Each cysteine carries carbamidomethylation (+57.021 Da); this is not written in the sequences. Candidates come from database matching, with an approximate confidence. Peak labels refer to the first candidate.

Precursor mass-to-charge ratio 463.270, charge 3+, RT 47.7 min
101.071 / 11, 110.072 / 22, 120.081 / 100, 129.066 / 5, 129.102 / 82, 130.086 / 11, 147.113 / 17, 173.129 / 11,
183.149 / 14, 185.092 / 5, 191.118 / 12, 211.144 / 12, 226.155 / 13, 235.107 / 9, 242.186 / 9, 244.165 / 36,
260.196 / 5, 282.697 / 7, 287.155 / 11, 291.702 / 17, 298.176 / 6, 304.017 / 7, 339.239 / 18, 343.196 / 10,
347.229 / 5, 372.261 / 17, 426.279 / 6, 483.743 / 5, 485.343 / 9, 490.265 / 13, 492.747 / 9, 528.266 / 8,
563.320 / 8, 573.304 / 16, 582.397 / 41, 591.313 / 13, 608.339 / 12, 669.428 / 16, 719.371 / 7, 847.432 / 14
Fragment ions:
* 101.071 = immonium Q
* 120.081 = immonium F
* 129.102 = y1-H2O
* 130.086 = y1-NH3
* 147.113 = y1
* 185.092 = int. SP
* 211.144 = b2-NH3
* 226.155 = y2-H2O
* 242.186 = int. LK
* 244.165 = y2
* 287.155 = b5-H2O²⁺
* 291.702 = y5²⁺
* 298.176 = int. SPL
* 339.239 = int. PLK
* 343.196 = b3
* 372.261 = y3
* 485.343 = y4
* 490.265 = b4
* 563.320 = a5
* 573.304 = b5-H2O
* 582.397 = y5
* 591.313 = b5
* 669.428 = y6
* 719.371 = b6
Suggested sequence: KVDFTQSPLKPK - 0.99
Modified residues: none | Share of listed intensity explained: 77% | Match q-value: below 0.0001 | Species: Helicobacter cinaedi | Measured neutral mass: 1386.788 Da | Residues the ladder does not order: K1-D3

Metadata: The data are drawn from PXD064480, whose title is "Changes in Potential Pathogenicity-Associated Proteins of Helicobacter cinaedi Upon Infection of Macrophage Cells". The sample comes from Helicobacter cinaedi CCUG 18818 = ATCC BAA-847. Bacterial cells lysed in SDS/urea, reduced with DTT, alkylated with iodoacetamide, trypsin digested, StageTip desalted; nanoLC on 50 cm C18 column, Q Exactive HF-X DDA top-15 HCD; Mascot and X! Tandem search. The sample: strain: ATCC BAA-847. Proteolytic enzyme: trypsin.